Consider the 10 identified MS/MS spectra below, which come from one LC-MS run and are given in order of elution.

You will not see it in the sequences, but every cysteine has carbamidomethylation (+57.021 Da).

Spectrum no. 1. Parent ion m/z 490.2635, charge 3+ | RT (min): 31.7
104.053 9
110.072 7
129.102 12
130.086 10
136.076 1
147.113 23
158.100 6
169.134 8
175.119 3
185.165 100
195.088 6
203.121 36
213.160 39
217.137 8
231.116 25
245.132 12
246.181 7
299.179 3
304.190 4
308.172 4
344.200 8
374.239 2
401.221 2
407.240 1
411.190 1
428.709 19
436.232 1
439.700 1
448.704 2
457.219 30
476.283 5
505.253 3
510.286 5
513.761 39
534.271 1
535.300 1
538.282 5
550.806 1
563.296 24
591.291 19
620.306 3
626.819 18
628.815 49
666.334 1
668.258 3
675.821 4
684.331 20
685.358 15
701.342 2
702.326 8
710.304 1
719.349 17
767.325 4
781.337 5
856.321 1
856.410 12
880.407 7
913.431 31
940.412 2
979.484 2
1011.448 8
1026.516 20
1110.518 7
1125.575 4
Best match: VLMVLGHQGCGAVK - 99%
Modifications: only the fixed ones; Explained intensity: 82%; From protein: carbonic anhydrase (icfA, Q55136); Neutral mass: 1467.769 Da
Peak assignments: M immonium 104.053, H immonium 110.072, y1-18 129.102, y1-17 130.086, y1 147.113, a2 185.165, internal-GH 195.088, internal-MV-28 203.121, b2 213.160, internal-LM-28 217.137, internal-MV 231.116, internal-LM 245.132, y2 246.181, internal-LGH 308.172, b3 344.200, y4 374.239, internal-MVLG 401.221, internal-VLGH 407.240, y8^2 428.709, internal-LGHQ 436.232, y9-17^2 448.704, y9^2 457.219, y10-17^2 505.253, y10^2 513.761, y5 534.271, y11^2 563.296, y6 591.291, y12-17^2 620.306, y12^2 628.815, y13^2 685.358, y7-17 702.326, y7 719.349, y8 856.410, y9 913.431, y10 1026.516, y11 1125.575

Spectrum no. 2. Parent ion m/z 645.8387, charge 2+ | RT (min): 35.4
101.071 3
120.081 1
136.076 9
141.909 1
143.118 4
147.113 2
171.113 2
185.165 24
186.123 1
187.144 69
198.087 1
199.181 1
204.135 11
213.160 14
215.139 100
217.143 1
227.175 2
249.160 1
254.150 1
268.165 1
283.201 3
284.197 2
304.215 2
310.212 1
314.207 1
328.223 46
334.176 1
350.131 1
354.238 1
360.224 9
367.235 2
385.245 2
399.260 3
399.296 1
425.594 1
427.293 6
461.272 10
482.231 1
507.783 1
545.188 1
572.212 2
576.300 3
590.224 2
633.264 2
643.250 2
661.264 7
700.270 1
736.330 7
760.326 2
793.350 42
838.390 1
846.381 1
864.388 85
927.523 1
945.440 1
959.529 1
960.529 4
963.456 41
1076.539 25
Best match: TLLVAGCDTGVGK - 99%
Modifications: only the fixed ones; Explained intensity: 88%; From protein: ATP-dependent dethiobiotin synthetase BioD (bioD, Q55849); Neutral mass: 1289.663 Da
Peak assignments: internal-VA-28 143.118, y1 147.113, internal-VA 171.113, internal-LV-28 185.165, y2-18 186.123, a2 187.144, internal-LL-28 199.181, y2 204.135, internal-LV 213.160, b2 215.139, internal-LL 227.175, internal-LVA 284.197, b3-18 310.212, b3 328.223, y4 360.224, a4 399.296, b4 427.293, y5 461.272, y10^2 482.231, y6 576.300, y7 736.330, y8 793.350, y9-18 846.381, y9 864.388, y10-18 945.440, y10 963.456, y11 1076.539

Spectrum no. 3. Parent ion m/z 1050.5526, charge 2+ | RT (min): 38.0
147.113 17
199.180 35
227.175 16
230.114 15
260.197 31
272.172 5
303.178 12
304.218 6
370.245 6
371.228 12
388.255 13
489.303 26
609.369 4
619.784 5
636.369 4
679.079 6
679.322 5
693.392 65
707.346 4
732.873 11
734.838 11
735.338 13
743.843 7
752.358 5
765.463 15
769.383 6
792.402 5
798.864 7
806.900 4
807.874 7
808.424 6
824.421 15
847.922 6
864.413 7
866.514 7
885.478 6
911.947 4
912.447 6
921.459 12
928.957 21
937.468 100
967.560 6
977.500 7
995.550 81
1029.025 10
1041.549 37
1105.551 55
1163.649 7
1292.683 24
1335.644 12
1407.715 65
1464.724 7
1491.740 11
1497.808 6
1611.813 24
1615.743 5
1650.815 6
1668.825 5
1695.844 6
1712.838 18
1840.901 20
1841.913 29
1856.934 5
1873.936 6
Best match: LIPERGVTEPAEDGFTQIK - 99%
Modifications: none; Explained intensity: 83%; From protein: Orange carotenoid-binding protein (slr1963, P74102); Neutral mass: 2099.091 Da
Peak assignments: y1 147.113, a2 199.180, b2 227.175, internal-TQ 230.114, y2 260.197, y3-18 370.245, y3-17 371.228, y3 388.255, y4 489.303, b5 609.369, y5 636.369, y6 693.392, b14^2 732.873, b7 765.463, y7 808.424, y15^2 824.421, b16-18^2 847.922, b8 866.514, b17-18^2 911.947, b17-17^2 912.447, y17-17^2 928.957, y8 937.468, a9 967.560, b18^2 977.500, b9 995.550, precursor-18^2 1041.549, y10 1105.551, b11 1163.649, b12 1292.683, y12 1335.644, b13 1407.715, b14 1464.724, y14 1491.740, b15 1611.813, b16-17 1695.844, b16 1712.838, b17 1840.901, b17 13C 1841.913, y17 1873.936

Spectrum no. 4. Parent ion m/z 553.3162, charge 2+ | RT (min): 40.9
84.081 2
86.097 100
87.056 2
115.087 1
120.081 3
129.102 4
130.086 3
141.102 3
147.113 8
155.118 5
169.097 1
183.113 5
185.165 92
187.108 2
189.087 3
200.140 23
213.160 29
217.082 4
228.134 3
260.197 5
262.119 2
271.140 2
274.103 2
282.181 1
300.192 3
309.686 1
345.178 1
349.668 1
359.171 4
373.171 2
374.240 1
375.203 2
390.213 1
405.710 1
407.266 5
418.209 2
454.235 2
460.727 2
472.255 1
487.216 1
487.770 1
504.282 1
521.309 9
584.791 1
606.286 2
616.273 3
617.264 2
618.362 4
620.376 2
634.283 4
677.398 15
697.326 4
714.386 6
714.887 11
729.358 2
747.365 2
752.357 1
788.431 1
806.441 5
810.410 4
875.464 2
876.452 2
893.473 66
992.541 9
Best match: IVSEGVNFLK - 99%
Modifications: none; Explained intensity: 79%; From protein: Probable ATP-dependent transporter slr0075 (slr0075, Q55791); Neutral mass: 1104.618 Da
Peak assignments: K-17 immonium 84.081, L/I immonium 86.097, N immonium 87.056, F immonium 120.081, y1-18 129.102, y1-17 130.086, y1 147.113, internal-VS-18 169.097, a2 185.165, internal-VS 187.108, internal-SE-28 189.087, b2 213.160, internal-SE 217.082, y2 260.197, internal-NF 262.119, internal-GVN 271.140, internal-SEG 274.103, b3-18 282.181, b3 300.192, internal-VSEG 373.171, internal-NFL 375.203, y3 407.266, internal-GVNF 418.209, y9-18^2 487.770, y4-17 504.282, y4 521.309, y5 620.376, y6 677.398, y7-18 788.431, y7 806.441, y8-18 875.464, y8-17 876.452, y8 893.473, y9 992.541

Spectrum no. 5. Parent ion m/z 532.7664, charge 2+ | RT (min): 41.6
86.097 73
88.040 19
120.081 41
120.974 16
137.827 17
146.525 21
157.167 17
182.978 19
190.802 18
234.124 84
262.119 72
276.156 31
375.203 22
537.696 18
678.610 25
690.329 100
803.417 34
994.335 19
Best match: NFLGELDEK - 90%
Modifications: none; Explained intensity: 74%; From protein: Glucose-6-phosphate 1-dehydrogenase (zwf, P73411); Neutral mass: 1063.518 Da
Peak assignments: L/I immonium 86.097, D immonium 88.040, F immonium 120.081, a2 234.124, b2 262.119, y2 276.156, b3 375.203, y6 690.329, y7 803.417

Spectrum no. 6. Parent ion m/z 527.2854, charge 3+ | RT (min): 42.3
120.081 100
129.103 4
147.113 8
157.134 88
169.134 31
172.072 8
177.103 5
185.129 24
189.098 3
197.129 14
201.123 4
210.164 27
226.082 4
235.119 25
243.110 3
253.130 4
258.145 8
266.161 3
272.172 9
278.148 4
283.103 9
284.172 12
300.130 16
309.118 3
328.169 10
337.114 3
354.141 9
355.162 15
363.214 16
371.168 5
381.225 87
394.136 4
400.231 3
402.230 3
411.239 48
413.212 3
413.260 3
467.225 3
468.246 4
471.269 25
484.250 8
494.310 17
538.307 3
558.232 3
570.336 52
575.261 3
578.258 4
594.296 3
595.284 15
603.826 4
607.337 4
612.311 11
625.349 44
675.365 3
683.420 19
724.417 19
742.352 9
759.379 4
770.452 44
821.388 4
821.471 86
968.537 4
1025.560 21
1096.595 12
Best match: ALGNQAGFPVMLPHK - 99%
Modifications: none; Explained intensity: 73%; From protein: Probable peptidyl-prolyl cis-trans isomerase sll0227 (sll0227, P72704); Neutral mass: 1578.834 Da
Peak assignments: F immonium 120.081, y1-18 129.103, y1 147.113, a2 157.134, internal-PV-28 169.134, internal-GN 172.072, b2 185.129, internal-PV 197.129, internal-PH 235.119, internal-NQ 243.110, y2-18 266.161, y2 284.172, internal-GNQ 300.130, internal-PVM 328.169, y3-18 363.214, internal-GNQA 371.168, y3 381.225, y7^2 411.239, internal-LGNQ 413.212, b5-17 467.225, b5 484.250, y4 494.310, internal-PVMLP 538.307, b7-18 594.296, b7-17 595.284, b7 612.311, y5 625.349, internal-PVMLPH 675.365, y6 724.417, b8-17 742.352, b8 759.379, y7 821.471, y8 968.537, y9 1025.560, y10 1096.595

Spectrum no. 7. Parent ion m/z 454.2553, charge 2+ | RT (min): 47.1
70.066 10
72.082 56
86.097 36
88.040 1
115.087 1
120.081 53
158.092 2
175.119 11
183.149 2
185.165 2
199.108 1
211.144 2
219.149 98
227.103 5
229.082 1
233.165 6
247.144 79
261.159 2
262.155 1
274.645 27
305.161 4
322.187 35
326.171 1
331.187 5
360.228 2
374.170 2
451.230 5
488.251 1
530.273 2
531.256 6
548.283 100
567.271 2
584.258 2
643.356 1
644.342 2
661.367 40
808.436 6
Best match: VFLPEFR - 99%
Modifications: none; Explained intensity: 98%; From protein: Cation or drug efflux system protein (slr0794, Q55935); Neutral mass: 906.496 Da
Peak assignments: P immonium 70.066, V immonium 72.082, L/I immonium 86.097, F immonium 120.081, y1-17 158.092, y1 175.119, internal-LP-28 183.149, internal-PE-28 199.108, internal-LP 211.144, a2 219.149, internal-PE 227.103, internal-FL-28 233.165, b2 247.144, internal-FL 261.159, y4^2 274.645, y2-17 305.161, y2 322.187, y5^2 331.187, b3 360.228, internal-PEF 374.170, y3 451.230, y4-18 530.273, y4-17 531.256, y4 548.283, y5-18 643.356, y5-17 644.342, y5 661.367, y6 808.436

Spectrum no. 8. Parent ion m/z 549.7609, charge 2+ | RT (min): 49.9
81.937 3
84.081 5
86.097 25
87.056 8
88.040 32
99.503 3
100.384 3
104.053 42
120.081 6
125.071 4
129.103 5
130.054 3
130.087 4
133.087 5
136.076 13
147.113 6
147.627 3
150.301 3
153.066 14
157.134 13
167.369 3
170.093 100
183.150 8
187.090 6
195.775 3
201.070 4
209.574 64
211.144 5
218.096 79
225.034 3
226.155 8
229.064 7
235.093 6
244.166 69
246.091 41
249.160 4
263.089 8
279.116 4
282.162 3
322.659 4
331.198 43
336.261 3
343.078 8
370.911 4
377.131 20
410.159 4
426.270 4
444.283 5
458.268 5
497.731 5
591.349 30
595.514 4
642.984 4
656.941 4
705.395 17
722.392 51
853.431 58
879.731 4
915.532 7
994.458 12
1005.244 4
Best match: NMMMFLSPK - 99%
Modifications: none; Explained intensity: 58%; From protein: Translation initiation factor IF-3 (infC, P72874); Neutral mass: 1097.507 Da
Peak assignments: K-17 immonium 84.081, L/I immonium 86.097, a1 87.056, M immonium 104.053, F immonium 120.081, y1-18 129.103, y1-17 130.087, y1 147.113, a2 218.096, y2-18 226.155, b2-17 229.064, internal-MM-28 235.093, y2 244.166, b2 246.091, internal-MM 263.089, internal-MF 279.116, y3 331.198, b3 377.131, internal-MMF 410.159, y4-18 426.270, y4 444.283, y5 591.349, y6 722.392, y7 853.431

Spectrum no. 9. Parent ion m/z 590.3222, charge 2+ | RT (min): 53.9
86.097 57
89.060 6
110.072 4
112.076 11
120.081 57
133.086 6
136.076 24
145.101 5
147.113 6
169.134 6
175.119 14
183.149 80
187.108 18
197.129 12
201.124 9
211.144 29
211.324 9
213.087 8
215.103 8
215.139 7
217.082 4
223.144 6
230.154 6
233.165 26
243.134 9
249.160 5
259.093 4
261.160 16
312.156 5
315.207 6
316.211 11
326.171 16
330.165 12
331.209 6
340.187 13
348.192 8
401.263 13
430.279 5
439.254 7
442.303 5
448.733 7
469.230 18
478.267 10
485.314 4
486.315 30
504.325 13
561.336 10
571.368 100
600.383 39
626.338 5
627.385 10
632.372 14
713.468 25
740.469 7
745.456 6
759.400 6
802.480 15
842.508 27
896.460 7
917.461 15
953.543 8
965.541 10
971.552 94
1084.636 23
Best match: DVYGLASSLVR - 99%
Modifications: none; Explained intensity: 17%; From protein: DNA mismatch repair protein MutS (mutS, P73769); Neutral mass: 1178.630 Da
Peak assignments: L/I immonium 86.097, Y immonium 136.076, y1 175.119, a2 187.108, b2 215.103, y5 561.336, y6 632.372, y7 745.456, y8 802.480, y9 965.541

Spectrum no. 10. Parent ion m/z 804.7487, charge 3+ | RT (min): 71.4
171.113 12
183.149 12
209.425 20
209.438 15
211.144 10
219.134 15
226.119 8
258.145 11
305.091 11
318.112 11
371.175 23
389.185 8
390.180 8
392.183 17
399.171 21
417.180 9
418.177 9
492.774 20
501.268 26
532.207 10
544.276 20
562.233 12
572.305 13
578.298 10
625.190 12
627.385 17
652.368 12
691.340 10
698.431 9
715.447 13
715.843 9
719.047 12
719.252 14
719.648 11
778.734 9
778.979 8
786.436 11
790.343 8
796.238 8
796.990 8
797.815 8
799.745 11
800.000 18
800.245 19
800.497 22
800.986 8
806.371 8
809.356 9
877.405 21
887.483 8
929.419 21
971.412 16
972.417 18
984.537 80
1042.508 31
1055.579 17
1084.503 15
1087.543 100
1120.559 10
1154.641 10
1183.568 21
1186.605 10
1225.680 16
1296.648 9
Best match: AATDEEIAQILAVPLADWQETK - 90%
Modifications: none; Explained intensity: 23%; From protein: RNA polymerase sigma-37 (rpoF, P74595); Neutral mass: 2411.224 Da
Peak assignments: b3-18 226.119, y9^2 544.276, y5 691.340, y6 806.371, y7 877.405, b9 929.419, b10 1042.508, y9 1087.543, y10 1186.605

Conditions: Origin (species): Synechocystis sp. PCC 6803 substr. GT-I. The study asks why oscillating transcription under day-night cycles does not translate into oscillating protein levels in cyanobacteria. Synechocystis sp. PCC 6803 was grown in a turbidostat photobioreactor under an artificial sinusoidal day-night light regime and sampled at five diurnal time points in duplicate. The runs are the shotgun proteomics layer of a transcriptome, translatome and proteome comparison. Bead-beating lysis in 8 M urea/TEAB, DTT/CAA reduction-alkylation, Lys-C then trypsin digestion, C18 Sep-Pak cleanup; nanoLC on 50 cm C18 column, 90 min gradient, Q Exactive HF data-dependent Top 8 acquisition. Sample conditions: strain: PCC 6803 substrain GT-I; material: cells; medium: BG-11; setting: turbidostat photobioreactor, artificial day-night light regime, 7% CO2. The protein sample was treated with trypsin for digestion. MS instrument: Q Exactive HF | fragmentation: HCD.